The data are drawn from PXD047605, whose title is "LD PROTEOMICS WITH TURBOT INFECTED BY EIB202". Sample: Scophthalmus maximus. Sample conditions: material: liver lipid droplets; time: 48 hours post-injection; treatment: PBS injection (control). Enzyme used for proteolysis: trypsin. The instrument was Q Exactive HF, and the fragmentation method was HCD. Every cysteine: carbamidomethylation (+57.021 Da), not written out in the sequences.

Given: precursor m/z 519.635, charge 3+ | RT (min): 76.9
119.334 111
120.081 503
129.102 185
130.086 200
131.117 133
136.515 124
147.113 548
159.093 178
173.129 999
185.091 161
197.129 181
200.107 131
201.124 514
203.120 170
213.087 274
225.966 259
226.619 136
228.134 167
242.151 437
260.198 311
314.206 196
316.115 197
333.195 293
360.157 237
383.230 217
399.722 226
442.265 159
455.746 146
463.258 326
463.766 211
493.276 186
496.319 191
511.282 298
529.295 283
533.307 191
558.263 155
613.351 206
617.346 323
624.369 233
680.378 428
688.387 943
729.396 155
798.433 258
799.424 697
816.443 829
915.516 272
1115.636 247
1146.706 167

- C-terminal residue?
  Lysine, symbol K.

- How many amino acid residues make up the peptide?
  14 amino acid residues.

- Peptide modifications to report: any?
  Negative.

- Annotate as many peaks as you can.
  y(1) +K	147.113
y(2) +I	260.198
y(5) +EDI	617.346
y(6) +A	688.387
y(7) +Q	816.443
y(8) +V	915.516
y(10) +SL	1115.636
b(2) +SL	201.124
b(3) +L	314.206
b(4) +Q	442.265
b(5) +S	529.295
y(1)-H2O	129.102
y(1)-NH3	130.086
y(7)-H2O	798.433
y(7)-NH3	799.424
y(7)-H2O++	399.722
y(11)-H2O++	613.351
b(5)-H2O	511.282
b(6)-H2O	624.369
a(2)	173.129
int VQ	228.134
int LQ	242.151
int AED	316.115

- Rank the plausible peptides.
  {"SLLQSLVQAEDIIK": "99%"}

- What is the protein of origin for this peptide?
  Desmoplakin-like (F2P81_000545, A0A6A4TXT8), residues 846 to 859; number of other genes with the same peptide: 2.

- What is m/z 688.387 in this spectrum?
  Assignment for m/z 688.387: y(6), i.e. the last 6 residues (AEDIIK), charge 1+.